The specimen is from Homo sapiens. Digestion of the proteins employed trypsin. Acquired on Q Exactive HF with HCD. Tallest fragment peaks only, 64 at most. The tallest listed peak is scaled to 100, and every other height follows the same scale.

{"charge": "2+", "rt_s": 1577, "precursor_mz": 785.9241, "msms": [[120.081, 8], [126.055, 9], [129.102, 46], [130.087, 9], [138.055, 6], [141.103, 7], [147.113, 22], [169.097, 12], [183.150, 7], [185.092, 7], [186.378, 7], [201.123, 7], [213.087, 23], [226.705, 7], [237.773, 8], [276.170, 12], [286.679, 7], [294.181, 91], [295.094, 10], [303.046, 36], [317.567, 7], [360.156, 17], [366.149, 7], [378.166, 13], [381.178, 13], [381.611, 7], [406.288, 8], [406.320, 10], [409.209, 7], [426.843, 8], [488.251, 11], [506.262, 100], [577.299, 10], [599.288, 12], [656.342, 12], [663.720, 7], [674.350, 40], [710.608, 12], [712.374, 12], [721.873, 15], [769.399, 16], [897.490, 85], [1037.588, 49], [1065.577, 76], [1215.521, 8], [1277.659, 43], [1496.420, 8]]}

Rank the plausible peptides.
[Acetyl]-ASGNARIGKPAPDFK - firm, 99%

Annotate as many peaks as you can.
120.08 (Imm-F); 129.10 (y1-H2O); 130.09 (y1-NH3); 141.10 (int PA-CO); 147.11 (y1); 169.10 (int PA); 185.09 (int PD-CO); 213.09 (int PD); 276.17 (y2-H2O); 294.18 (y2); 360.16 (int PDF); 381.18 (int PAPD); 409.21 (y3); 488.25 (y4-H2O); 506.26 (y4); 577.30 (y5); 599.29 (b6); 656.34 (y6-H2O); 674.35 (y6); 712.37 (b7); 769.40 (b8); 897.49 (b9); 1037.59 (a11); 1065.58 (b11); 1277.66 (b13)

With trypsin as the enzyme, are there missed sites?
1; cleavage was missed after R6.

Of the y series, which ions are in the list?
y1, y2, y3, y4, y5 and y6.

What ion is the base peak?
The identity of the m/z 506.262 peak is y4: the last 4 residues (PDFK), charge 1+.

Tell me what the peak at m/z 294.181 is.
Ion y2 is the peak at m/z 294.181: the last 2 residues (FK), charge 1+.